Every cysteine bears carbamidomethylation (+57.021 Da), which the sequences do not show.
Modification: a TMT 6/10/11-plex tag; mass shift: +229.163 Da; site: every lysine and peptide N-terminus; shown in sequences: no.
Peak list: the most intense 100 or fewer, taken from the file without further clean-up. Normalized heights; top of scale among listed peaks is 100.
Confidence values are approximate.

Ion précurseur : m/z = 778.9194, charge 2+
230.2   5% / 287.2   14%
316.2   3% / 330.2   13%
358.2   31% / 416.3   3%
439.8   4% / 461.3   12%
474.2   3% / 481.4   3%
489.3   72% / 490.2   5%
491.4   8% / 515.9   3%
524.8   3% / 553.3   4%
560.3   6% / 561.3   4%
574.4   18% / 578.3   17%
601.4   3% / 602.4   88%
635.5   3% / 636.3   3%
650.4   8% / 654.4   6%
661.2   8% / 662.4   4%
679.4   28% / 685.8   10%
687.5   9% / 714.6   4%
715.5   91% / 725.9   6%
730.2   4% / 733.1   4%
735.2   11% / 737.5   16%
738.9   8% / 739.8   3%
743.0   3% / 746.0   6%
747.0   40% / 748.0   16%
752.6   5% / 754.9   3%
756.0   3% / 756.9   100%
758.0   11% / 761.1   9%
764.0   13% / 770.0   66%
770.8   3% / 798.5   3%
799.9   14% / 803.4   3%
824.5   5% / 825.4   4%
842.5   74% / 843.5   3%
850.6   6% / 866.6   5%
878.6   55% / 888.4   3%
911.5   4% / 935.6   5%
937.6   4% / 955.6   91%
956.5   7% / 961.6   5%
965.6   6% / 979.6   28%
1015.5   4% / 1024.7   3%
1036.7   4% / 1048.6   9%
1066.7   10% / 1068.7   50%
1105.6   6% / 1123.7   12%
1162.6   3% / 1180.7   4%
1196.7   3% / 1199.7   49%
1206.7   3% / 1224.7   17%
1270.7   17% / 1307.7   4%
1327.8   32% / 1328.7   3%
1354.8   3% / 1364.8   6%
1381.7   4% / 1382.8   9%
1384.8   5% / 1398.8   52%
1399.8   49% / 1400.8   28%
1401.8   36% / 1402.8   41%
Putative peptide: GAMIIYTSGTTGR
Confidence in the match: near certain
Modified residues: only the fixed ones
Error: +0.7 ppm
Share of listed intensity explained: 59%
Bonds covered: 11 of 12
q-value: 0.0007
Species: Homo sapiens
Precursor neutral mass: 1555.824 Da
Residues the ladder does not order: T11-G12
Marked peaks:
- b1, 287.2
- y3-NH3, 316.2
- a2, 330.2
- b2, 358.2
- y4-H2O, 416.3
- a3, 461.3
- y5-NH3, 474.2
- b3, 489.3
- b3 iso1, 490.2
- y5, 491.4
- y6-H2O, 560.3
- a4, 574.4
- y6, 578.3
- b4, 602.4
- y7, 679.4
- a5, 687.5
- b5, 715.5
- p-H2O²⁺, 770.0
- y8-H2O, 824.5
- y8, 842.5
- y8 iso1, 843.5
- a6, 850.6
- b6, 878.6
- y9-H2O, 937.6
- y9, 955.6
- y9 iso1, 956.5
- b7-H2O, 961.6
- b7, 979.6
- b8-H2O, 1048.6
- b8, 1066.7
- y10, 1068.7
- b9-H2O, 1105.6
- b9, 1123.7
- y11, 1199.7
- b10-H2O, 1206.7
- b10, 1224.7
- y12, 1270.7
- b11-H2O, 1307.7
- a12, 1354.8
- b12-H2O, 1364.8
- b12, 1382.8

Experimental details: Material from Homo sapiens was analysed. Sample conditions: run type: fraction series; strain: Jurkat; material: cells; health: T-cell acute lymphoblastic leukemia cell line; time: 4 hours; tmt channels: vehicle (DMSO) x3, ALV1 1 µM, ALV2 1 µM; fraction: 15. Digestion protease: trypsin. The measurements used Orbitrap Fusion Lumos as the mass spectrometer and CID for fragmentation. The fragment scans are low resolution (about ±0.5 m/z).